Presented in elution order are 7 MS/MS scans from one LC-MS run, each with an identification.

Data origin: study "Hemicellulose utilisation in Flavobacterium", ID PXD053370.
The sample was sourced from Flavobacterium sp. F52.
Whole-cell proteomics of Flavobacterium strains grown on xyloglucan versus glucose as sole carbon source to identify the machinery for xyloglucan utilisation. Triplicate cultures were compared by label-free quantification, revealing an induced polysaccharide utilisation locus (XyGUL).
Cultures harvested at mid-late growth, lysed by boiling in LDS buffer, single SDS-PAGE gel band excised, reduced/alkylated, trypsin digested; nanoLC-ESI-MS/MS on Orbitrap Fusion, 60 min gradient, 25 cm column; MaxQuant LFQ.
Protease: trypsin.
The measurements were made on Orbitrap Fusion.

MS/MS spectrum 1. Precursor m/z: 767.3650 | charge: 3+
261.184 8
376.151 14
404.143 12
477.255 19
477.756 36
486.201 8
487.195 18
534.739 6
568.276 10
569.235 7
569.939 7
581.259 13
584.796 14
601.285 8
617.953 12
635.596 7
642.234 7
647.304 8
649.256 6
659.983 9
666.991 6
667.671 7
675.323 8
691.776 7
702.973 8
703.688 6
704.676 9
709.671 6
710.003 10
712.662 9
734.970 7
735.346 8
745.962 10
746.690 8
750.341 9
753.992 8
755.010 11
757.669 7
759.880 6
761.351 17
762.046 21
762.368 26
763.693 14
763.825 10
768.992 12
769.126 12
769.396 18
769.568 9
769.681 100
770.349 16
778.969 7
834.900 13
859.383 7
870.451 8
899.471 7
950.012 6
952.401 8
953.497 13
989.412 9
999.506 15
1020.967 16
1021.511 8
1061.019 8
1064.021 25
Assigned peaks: 376.15: a3, 404.14: b3, 477.26: y9(2+), 487.20: b4-H2O, 584.80: y11(2+), 761.35: parent-H2O(3+), 859.38: b7, 953.50: y9, 999.51: y18(2+), 1064.02: y19(2+)
Peptide: [Acetyl]-METTKPESWNTPSGPKPENK 0.90

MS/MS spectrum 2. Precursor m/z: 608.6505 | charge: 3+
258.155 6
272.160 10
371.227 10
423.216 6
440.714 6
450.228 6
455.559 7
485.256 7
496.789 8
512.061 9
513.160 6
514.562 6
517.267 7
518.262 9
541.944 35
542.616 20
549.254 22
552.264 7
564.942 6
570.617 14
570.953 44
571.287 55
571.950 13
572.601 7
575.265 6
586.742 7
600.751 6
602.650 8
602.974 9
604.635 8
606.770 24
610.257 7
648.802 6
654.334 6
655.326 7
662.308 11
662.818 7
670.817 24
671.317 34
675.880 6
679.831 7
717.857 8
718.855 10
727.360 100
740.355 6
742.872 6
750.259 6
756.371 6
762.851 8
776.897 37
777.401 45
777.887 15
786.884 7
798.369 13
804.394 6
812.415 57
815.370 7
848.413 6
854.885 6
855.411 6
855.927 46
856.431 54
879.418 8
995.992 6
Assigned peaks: 272.16: b3, 371.23: b4, 518.26: y12(3+), 541.94: y13(3+), 549.25: y8(2+), 570.95: y14(3+), 571.29: y14(3+) 13C, 602.65: parent-H2O(3+), 602.97: parent-NH3(3+), 606.77: y9(2+), 662.31: y10-NH3(2+), 670.82: y10(2+), 671.32: y10(2+) 13C, 727.36: y11(2+), 742.87: b13-H2O(2+), 776.90: y12(2+), 777.40: y12(2+) 13C, 812.42: y13(2+), 855.93: y14(2+), 856.43: y14(2+) 13C
Peptide: LSAVLKDENDRNFFR 0.99

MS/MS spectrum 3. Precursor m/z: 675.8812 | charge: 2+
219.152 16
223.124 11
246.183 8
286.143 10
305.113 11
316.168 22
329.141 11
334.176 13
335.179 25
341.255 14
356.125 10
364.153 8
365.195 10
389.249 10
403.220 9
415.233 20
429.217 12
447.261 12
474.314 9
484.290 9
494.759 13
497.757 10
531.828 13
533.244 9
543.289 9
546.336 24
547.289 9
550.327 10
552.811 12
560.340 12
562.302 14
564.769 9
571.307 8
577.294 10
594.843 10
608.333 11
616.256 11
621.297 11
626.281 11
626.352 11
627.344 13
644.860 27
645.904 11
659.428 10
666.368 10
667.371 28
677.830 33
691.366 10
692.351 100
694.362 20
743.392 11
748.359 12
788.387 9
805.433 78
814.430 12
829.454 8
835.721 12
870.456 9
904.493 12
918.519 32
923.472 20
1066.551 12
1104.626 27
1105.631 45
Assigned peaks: 219.15: a2, 316.17: b3-H2O, 334.18: b3, 389.25: y3, 403.22: y7(2+), 415.23: b4-H2O, 447.26: int FSVL, 546.34: b5, 552.81: y10(2+), 626.35: y11(2+), 667.37: parent-NH3(2+), 692.35: y6, 805.43: y7, 918.52: y8, 1104.63: y10
Peptide: VFSVLLSSENKK 0.99

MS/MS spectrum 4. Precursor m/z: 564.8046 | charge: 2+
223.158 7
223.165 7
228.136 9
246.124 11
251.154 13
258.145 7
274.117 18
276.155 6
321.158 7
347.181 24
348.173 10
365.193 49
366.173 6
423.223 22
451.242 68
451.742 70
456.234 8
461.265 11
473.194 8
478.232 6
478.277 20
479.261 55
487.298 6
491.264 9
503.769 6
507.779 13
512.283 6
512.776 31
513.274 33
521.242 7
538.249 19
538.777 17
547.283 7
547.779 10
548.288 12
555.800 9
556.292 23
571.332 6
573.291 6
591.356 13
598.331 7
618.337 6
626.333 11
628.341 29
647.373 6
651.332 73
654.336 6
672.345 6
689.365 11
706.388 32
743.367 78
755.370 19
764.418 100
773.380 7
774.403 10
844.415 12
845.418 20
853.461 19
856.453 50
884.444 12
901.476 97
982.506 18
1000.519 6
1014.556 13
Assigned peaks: 228.14: b2, 258.15: y2-H2O, 276.16: y2, 347.18: b3-H2O, 365.19: b3, 423.22: y3, 451.24: y7(2+), 451.74: y7(2+) 13C, 478.28: b4, 479.26: int HLLD, 507.78: y8(2+), 538.25: y4, 555.80: parent-H2O(2+), 556.29: parent-NH3(2+), 591.36: b5, 651.33: y5, 689.37: b6-NH3, 706.39: b6, 764.42: y6, 853.46: b7, 884.44: y7-NH3, 901.48: y7, 982.51: b8, 1014.56: y8
Peptide: NIHLLDFEK 0.99

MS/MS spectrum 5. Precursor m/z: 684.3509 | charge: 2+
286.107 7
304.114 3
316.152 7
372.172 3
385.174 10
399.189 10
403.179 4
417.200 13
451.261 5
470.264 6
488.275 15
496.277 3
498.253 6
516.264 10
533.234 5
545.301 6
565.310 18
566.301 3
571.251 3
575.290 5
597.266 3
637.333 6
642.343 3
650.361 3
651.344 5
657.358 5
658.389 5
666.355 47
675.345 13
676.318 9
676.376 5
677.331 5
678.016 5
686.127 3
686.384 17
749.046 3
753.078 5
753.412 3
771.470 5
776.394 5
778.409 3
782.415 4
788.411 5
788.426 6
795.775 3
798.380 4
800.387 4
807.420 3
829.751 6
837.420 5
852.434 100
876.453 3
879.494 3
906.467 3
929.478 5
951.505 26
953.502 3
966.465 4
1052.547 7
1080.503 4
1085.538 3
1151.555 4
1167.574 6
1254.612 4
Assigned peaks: 304.11: int SDT, 316.15: b3, 399.19: b4-H2O, 403.18: int SDTV, 417.20: b4, 451.26: y3, 498.25: b5-H2O, 516.26: b5, 565.31: y4, 575.29: y9-H2O(2+), 666.36: y5, 675.35: parent-H2O(2+), 852.43: y6, 951.51: y7, 1052.55: y8, 1080.50: b9, 1167.57: y9, 1254.61: y10
Peptide: LSDTVWTNYIR 0.99

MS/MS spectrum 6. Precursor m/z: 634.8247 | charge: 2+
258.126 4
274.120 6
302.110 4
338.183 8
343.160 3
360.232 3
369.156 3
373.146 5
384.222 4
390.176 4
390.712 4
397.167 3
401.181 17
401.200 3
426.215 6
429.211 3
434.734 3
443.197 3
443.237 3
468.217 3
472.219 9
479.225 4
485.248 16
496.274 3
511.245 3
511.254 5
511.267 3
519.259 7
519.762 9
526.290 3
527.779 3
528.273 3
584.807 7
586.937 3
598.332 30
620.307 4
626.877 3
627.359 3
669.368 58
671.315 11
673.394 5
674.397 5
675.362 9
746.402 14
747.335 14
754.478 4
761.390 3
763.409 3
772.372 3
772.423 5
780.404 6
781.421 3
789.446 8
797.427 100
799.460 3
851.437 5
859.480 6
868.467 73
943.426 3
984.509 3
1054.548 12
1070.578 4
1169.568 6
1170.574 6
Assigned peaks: 258.13: int WA, 338.18: y2, 384.22: int AQAI, 390.71: y6-NH3(2+), 401.18: b3, 434.73: y7(2+), 468.22: y3-NH3, 472.22: b4, 485.25: y3, 519.26: y8-NH3(2+), 527.78: y8(2+), 598.33: y4, 669.37: y5, 671.32: b6, 780.40: y6-NH3, 797.43: y6, 851.44: y7-NH3, 868.47: y7, 1054.55: y8, 1169.57: y9, 1170.57: y9 13C
Peptide: VDWAQAIFYR 0.99

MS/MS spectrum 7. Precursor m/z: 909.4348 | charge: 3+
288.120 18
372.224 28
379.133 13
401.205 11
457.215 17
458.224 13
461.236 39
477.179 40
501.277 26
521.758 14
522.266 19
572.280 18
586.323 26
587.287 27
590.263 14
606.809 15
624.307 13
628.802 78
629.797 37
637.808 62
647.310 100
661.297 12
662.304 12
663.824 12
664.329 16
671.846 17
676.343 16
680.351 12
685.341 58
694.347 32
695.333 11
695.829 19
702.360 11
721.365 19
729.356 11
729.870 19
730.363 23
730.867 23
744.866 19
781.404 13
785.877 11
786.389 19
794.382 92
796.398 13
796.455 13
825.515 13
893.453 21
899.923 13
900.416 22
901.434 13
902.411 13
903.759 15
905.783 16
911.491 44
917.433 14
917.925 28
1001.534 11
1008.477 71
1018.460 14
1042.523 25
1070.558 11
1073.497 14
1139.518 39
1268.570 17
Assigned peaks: 288.12: b3, 401.21: b4, 457.22: int PLMD, 458.22: b5, 461.24: y4, 521.76: b10(2+), 586.32: b6, 587.29: b11(2+), 628.80: b12-H2O(2+), 637.81: b12(2+), 647.31: y5, 661.30: y11-H2O(2+), 685.34: b13-H2O(2+), 694.35: b13(2+), 721.37: b14-NH3(2+), 729.87: b14(2+), 785.88: b15-NH3(2+), 794.38: y6, 796.46: b8, 893.45: y7, 900.42: y15(2+), 903.76: parent-NH3(3+), 917.43: b17(2+), 1008.48: y8, 1042.52: b10, 1139.52: y9, 1268.57: y10
Peptide: ASELGKPLMDMTLAEMDVFWNEAK 0.99